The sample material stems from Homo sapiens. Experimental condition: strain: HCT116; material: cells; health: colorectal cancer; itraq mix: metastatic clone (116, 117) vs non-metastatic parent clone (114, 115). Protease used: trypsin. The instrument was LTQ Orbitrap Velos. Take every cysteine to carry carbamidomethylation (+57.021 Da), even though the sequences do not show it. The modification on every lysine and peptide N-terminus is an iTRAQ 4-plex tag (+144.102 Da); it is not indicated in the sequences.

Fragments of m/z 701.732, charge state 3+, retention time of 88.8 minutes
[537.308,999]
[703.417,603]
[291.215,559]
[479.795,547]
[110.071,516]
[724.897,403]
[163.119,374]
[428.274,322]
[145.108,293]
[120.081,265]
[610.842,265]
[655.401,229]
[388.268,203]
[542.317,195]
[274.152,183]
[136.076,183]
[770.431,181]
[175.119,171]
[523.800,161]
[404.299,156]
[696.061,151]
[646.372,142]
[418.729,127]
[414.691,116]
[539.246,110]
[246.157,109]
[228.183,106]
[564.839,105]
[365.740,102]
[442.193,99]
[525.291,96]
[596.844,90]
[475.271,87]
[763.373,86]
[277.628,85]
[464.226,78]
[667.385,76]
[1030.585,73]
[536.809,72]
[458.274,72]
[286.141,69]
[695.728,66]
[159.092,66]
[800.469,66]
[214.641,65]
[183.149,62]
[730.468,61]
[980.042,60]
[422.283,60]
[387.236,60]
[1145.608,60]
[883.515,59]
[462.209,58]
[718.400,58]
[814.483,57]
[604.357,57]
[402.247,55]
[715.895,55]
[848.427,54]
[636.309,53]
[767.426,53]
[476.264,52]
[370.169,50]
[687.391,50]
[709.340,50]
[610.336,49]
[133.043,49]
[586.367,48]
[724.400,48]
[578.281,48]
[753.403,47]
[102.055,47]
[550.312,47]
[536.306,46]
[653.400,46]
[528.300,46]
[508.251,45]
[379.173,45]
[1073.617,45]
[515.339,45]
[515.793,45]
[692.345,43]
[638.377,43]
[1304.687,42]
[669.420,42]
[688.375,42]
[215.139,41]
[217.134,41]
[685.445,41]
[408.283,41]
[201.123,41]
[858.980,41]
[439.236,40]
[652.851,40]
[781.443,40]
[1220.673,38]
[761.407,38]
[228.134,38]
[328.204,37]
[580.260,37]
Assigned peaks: 291.215 (y1 +K) | 428.274 (y2 +H) | 214.641 (y2++) | 542.317 (y3 +N) | 655.401 (y4 +L) | 328.204 (y4++) | 770.431 (y5 +D) | 883.515 (y6 +L) | 1030.585 (y7 +F) | 515.793 (y7++) | 1145.608 (y8 +D) | 858.980 (y12++) | 274.152 (b1 +E) | 387.236 (b2 +I) | 458.274 (b3 +A) | 730.468 (b4 +K) | 365.740 (b4++) | 422.283 (b5++ +L) | 479.795 (b6++ +D) | 1073.617 (b7 +D) | 537.308 (b7++) | 1220.673 (b8 +F) | 610.842 (b8++) | 667.385 (b9++ +L) | 724.897 (b10++ +D) | 781.443 (b11++ +L) | 525.291 (y3-NH3) | 638.377 (y4-NH3) | 753.403 (y5-NH3) | 528.300 (b7-H2O++) | 715.895 (b10-H2O++) | 246.157 (a1) | 695.728 (precursor-H2O+++) | 696.061 (precursor-NH3+++) | 228.134 (int. LN) | 102.055 (imm. E) | 110.071 (imm. H) | 120.081 (imm. F) | 145.108 (tag ion)
Best match: EIAKLDDFLDLNHK (prob. 99%)
Modified residues: only the fixed ones
Theoretical neutral mass: 2102.1737 Da
Matched intensity: 56%
Cleavages seen: 13 of 13
Protein's organism: Homo sapiens